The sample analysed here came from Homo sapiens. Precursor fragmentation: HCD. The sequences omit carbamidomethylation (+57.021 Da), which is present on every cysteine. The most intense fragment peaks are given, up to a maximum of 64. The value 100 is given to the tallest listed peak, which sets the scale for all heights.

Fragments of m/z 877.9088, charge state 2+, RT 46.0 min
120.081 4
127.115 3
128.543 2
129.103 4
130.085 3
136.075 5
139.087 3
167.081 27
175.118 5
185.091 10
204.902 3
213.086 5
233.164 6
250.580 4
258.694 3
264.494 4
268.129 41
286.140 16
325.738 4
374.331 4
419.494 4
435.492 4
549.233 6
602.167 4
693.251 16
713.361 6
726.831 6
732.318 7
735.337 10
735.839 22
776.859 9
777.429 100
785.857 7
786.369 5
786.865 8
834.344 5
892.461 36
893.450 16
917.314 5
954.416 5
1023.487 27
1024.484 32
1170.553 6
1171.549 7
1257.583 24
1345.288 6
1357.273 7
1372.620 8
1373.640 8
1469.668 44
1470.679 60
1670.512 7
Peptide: PSTPDSFMDPASALYR
Conf.: 0.99
Chemical formula: C77H115N19O26S
Calculated mass: 1753.7981 Da
Precursor mass error: +2.8 ppm
Explained intensity: 76%
Bonds covered: 9 of 15
Species: Homo sapiens
Fragment ions:
120.081 4 "immonium F"
127.115 3 "unassigned"
128.543 2 "unassigned"
129.103 4 "unassigned"
130.085 3 "unassigned"
136.075 5 "immonium Y"
139.087 3 "unassigned"
167.081 27 "b2-18"
175.118 5 "y1"
185.091 10 "b2"
204.902 3 "unassigned"
213.086 5 "int PD"
233.164 6 "unassigned"
250.580 4 "unassigned"
258.694 3 "unassigned"
264.494 4 "unassigned"
268.129 41 "b3-18"
286.140 16 "b3"
325.738 4 "unassigned"
374.331 4 "unassigned"
419.494 4 "unassigned"
435.492 4 "unassigned"
549.233 6 "unassigned"
602.167 4 "unassigned"
693.251 16 "int PDSFMD"
713.361 6 "unassigned"
726.831 6 "y13-17^2+"
732.318 7 "b7"
735.337 10 "y13^2+"
735.839 22 "unassigned"
776.859 9 "y14-18^2+"
777.429 100 "y7"
785.857 7 "y14^2+"
786.369 5 "unassigned"
786.865 8 "unassigned"
834.344 5 "unassigned"
892.461 36 "y8"
893.450 16 "unassigned"
917.314 5 "unassigned"
954.416 5 "unassigned"
1023.487 27 "y9"
1024.484 32 "y9 M+1"
1170.553 6 "y10"
1171.549 7 "y10 M+1"
1257.583 24 "y11"
1345.288 6 "unassigned"
1357.273 7 "unassigned"
1372.620 8 "y12"
1373.640 8 "unassigned"
1469.668 44 "y13"
1470.679 60 "y13 M+1"
1670.512 7 "unassigned"